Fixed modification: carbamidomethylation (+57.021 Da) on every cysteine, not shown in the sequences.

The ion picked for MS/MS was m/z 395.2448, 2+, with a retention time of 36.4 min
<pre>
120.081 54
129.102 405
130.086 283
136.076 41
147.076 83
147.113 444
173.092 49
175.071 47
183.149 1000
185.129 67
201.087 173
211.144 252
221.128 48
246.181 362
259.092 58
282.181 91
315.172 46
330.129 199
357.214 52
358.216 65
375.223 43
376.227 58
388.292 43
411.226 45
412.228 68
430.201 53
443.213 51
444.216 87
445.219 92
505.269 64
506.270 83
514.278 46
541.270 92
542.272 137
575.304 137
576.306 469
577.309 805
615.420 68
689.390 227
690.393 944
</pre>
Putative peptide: no confident match

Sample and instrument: The biological source of the sample is Dicentrarchus labrax. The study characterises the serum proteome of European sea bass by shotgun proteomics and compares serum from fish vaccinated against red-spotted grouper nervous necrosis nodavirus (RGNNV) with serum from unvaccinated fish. Recorded for this sample: material: blood serum. Protease used: trypsin. What were the spectra measured on? Orbitrap Exploris 480.